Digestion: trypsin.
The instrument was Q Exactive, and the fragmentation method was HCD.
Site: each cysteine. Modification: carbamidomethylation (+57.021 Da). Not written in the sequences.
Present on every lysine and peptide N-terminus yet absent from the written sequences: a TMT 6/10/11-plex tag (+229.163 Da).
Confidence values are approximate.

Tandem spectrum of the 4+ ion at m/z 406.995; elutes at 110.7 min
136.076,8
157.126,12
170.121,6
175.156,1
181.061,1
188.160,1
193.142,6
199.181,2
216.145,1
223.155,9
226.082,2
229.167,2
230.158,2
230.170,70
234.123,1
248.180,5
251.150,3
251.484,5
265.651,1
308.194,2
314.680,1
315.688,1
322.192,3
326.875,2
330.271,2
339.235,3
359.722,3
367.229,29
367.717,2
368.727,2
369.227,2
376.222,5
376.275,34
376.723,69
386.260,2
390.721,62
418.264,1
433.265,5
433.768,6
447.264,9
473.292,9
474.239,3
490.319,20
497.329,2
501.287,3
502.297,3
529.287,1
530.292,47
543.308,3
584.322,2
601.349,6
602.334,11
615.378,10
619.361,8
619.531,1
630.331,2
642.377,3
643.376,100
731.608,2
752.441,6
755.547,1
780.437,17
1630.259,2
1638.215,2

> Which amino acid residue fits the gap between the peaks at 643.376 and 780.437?
The residue matching the gap of 137.061 is histidine (H), residue mass 137.059.

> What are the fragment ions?
  376.275 y_1 +K
  490.319 y_2 +N
  619.361 y_3 +E
  367.229 b_1 +H
  530.292 b_2 +Y
  265.651 b_2^2+
  643.376 b_3 +L
  322.192 b_3^2+
  780.437 b_4 +H
  390.721 b_4^2+
  447.264 b_5^2+ +I
  473.292 y_2-NH3
  601.349 y_3-H2O
  602.334 y_3-NH3
  339.235 a_1
  502.297 a_2
  615.378 a_3
  752.441 a_4
  223.155 LH-CO internal
  251.150 LH internal
  136.076 immonium Y
  230.170 cleaved tag

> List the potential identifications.
HYLHIIENK, probability 0.99